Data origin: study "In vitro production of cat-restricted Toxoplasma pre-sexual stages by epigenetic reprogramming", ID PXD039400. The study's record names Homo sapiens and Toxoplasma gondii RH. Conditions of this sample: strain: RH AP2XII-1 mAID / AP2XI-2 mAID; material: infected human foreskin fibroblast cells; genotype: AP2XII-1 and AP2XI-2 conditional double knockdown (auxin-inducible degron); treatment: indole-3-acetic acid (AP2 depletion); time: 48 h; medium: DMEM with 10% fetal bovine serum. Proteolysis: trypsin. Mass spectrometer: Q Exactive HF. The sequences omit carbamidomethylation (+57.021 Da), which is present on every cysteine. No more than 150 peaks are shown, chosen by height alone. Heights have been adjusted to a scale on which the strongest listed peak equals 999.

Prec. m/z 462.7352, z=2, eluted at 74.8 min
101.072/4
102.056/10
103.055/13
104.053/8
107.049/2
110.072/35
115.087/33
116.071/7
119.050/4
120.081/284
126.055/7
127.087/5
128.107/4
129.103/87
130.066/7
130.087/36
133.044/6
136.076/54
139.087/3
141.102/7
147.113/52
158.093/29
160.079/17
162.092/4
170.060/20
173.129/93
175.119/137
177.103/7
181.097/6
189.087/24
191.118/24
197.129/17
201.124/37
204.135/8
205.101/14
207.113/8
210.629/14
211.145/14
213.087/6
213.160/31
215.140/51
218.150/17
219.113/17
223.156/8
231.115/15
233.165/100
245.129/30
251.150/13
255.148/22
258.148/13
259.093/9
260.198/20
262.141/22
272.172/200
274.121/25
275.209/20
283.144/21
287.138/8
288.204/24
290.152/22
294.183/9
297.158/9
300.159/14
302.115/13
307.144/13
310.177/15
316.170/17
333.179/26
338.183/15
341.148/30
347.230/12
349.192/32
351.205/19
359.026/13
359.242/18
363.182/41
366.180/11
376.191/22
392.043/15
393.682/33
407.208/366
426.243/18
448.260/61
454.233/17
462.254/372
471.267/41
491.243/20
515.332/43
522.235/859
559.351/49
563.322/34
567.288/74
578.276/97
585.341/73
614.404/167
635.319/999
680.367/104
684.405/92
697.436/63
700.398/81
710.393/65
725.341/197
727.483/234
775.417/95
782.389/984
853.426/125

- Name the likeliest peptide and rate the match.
  AAFLDTMR (near certain, 99%)

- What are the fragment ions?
  175.119 y1
407.208 y3
522.235 y4
635.319 y5
782.389 y6
853.426 y7
290.152 b3
158.093 y1-NH3
115.087 a2
191.118 internal AF-CO
219.113 internal AF
104.053 Imm-M
120.081 Imm-F

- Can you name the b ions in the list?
  b3.

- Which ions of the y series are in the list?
  y1, y3, y4, y5, y6 and y7.